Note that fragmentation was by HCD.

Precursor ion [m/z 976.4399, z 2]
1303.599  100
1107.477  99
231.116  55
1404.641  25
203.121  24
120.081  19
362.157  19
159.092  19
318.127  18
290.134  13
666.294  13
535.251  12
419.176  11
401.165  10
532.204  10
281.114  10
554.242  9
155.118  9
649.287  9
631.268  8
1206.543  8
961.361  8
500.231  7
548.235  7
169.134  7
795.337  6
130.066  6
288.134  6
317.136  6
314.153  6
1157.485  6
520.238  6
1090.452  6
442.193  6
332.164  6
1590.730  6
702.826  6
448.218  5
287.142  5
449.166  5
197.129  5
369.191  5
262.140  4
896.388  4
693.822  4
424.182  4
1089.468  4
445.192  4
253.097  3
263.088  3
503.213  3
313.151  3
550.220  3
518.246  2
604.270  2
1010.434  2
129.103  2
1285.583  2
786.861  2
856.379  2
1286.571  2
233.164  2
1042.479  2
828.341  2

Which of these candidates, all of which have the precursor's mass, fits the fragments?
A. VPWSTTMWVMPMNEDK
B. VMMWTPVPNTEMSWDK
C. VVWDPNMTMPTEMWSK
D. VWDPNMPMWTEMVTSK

B

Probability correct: 0.99
Peak labels: y11 (1303.599); y9 (1107.477); b2 (231.116); y12 (1404.641); a2 (203.121); b3 (362.157); imm. W (159.092); int. MW (318.127); int. MW-28 (290.134); y5 (666.294); y4 (535.251); int. MWT (419.176); int. MWT-18 (401.165); y9^2 (554.242); b5 (649.287); b5-18 (631.268); y10 (1206.543); b4 (548.235); int. PV-28 (169.134); y6 (795.337); int. WT (288.134); a4 (520.238); y9-17 (1090.452); int. PNTE (442.193); y13 (1590.730); y12^2 (702.826); y3 (448.218); int. MMW (449.166); int. PV (197.129); y2 (262.140); y7 (896.388); y12-18^2 (693.822); y9-18 (1089.468); int. MM (263.088); int. PNT (313.151); y8 (1010.434); y1-18 (129.103); y11-18 (1285.583); y13-18^2 (786.861); b11 (1286.571)